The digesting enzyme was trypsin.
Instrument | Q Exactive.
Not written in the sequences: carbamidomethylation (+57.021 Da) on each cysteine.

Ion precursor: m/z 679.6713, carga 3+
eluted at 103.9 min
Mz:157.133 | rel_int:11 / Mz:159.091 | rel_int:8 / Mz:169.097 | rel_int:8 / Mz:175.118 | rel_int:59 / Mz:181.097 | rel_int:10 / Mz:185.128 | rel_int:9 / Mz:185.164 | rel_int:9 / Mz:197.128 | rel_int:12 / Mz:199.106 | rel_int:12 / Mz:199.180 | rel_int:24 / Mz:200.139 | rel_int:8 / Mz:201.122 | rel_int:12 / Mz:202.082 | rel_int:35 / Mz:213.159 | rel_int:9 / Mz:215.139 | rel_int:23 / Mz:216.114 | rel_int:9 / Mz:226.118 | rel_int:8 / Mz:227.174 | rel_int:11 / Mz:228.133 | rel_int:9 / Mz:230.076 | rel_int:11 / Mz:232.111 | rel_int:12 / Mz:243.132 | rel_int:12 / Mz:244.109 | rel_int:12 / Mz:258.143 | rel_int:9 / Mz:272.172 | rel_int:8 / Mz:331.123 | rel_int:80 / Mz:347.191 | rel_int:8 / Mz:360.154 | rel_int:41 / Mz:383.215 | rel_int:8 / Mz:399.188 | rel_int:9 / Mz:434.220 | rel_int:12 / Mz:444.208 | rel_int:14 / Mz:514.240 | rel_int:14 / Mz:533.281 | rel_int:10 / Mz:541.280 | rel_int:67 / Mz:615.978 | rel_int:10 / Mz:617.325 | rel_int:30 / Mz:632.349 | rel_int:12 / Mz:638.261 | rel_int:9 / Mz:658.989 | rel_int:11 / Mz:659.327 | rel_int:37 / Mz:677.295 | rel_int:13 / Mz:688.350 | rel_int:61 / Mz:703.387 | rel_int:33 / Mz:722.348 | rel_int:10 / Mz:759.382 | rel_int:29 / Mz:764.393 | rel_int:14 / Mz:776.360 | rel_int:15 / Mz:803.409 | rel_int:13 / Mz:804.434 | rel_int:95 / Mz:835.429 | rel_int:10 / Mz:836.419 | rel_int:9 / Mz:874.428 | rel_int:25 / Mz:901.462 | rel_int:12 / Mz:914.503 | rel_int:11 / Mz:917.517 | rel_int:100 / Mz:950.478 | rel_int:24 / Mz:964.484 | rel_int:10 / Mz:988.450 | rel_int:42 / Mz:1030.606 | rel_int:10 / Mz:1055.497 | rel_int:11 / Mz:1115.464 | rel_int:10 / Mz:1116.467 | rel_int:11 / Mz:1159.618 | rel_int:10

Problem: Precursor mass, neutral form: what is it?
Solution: Result 2035.992 Da; calc: (m/z − 1.00728) × 3.

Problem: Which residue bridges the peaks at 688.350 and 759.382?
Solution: Subtraction gives 71.032, which matches the residue mass of alanine (A) (71.037).

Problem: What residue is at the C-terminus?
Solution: Arginine, i.e. R.

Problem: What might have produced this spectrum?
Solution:
* SLTSLGDIYVNDAFGTAHR 99%

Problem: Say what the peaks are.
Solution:
- 175.118: y1
- 201.122: b2
- 258.143: SLG internal
- 383.215: y3
- 541.280: y5
- 688.350: y6
- 759.382: y7
- 874.428: y8
- 950.478: b9
- 988.450: y9

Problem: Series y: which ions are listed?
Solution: y1, y3, y5, y6, y7, y8 and y9.

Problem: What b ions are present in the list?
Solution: b2 and b9.

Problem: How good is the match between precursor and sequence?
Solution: -2.1 ppm, based on a calculated m/z of 679.6727.